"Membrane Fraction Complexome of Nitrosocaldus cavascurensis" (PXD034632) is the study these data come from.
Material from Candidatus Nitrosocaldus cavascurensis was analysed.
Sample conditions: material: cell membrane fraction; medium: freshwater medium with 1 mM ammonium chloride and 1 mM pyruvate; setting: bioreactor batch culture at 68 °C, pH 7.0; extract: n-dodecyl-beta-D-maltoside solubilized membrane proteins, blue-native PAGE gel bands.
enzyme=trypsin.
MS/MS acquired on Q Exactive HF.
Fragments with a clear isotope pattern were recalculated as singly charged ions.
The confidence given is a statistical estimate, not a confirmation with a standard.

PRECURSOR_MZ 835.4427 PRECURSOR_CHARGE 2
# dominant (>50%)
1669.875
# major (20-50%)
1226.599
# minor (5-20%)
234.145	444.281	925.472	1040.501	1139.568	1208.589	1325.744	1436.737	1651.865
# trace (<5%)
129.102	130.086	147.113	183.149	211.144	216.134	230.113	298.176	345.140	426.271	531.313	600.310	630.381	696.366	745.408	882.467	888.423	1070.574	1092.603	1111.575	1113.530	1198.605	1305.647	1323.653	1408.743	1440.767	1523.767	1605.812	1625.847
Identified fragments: 147.113 y1 +K | 234.145 y2 +S | 444.281 y4 +PL | 531.313 y5 +S | 630.381 y6 +V | 745.408 y7 +D | 1070.574 y10 +PLD | 1325.744 y12 +VR | 1440.767 y13 +D | 230.113 b2 +TQ | 345.140 b3 +D | 600.310 b5 +VR | 925.472 b8 +PLD | 1040.501 b9 +D | 1139.568 b10 +V | 1226.599 b11 +S | 1323.653 b12 +P | 1436.737 b13 +L | 1523.767 b14 +S | 129.102 y1-H2O | 130.086 y1-NH3 | 216.134 y2-H2O | 426.271 y4-H2O | 1208.589 b11-H2O | 1305.647 b12-H2O | 1111.575 a10 | 1198.605 a11 | 1408.743 a13 | 1669.875 p | 183.149 int. PL-CO | 211.144 int. PL | 298.176 int. SPL
Candidate: TQDVRPLDDVSPLSK
Probability: 99%
Modifications: none; Monoisotopic mass: 1668.8683 Da; Precursor mass error: +1.5 ppm; Intensity explained: 94%; Species: Candidatus Nitrosocaldus